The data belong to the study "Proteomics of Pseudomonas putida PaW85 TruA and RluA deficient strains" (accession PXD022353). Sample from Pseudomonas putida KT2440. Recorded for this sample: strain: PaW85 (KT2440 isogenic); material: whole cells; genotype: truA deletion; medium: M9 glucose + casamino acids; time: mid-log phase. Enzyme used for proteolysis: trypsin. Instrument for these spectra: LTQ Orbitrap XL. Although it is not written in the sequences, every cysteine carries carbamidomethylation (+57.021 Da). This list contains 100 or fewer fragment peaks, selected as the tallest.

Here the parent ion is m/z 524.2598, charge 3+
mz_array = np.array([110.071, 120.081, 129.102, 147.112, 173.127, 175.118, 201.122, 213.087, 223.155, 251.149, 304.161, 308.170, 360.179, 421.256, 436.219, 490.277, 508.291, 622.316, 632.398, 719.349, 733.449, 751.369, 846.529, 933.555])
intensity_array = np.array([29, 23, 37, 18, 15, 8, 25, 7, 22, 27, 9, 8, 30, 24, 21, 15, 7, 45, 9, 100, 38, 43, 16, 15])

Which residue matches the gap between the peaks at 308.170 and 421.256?
The residue matching the gap of 113.086 is leucine or isoleucine (L/I), residue mass 113.084.

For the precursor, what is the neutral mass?
The calculation (m/z − 1.00728) × 3 returns 1569.758 Da.

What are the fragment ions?
110.07 -> immonium H | 129.10 -> y1-18 | 147.11 -> y1 | 173.13 -> int. LS-28 | 201.12 -> int. LS | 223.16 -> a2 | 251.15 -> b2 | 308.17 -> b3 | 360.18 -> y6^2 | 421.26 -> b4 | 436.22 -> y4 | 490.28 -> b5-18 | 508.29 -> b5 | 719.35 -> y6 | 751.37 -> b7

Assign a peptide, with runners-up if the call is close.
HIGLSNETPWGTMK
Reliability: 99%

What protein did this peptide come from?
Protein tas (tas, Q88N98), residues 175 to 188.

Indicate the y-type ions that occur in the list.
y1, y4 and y6.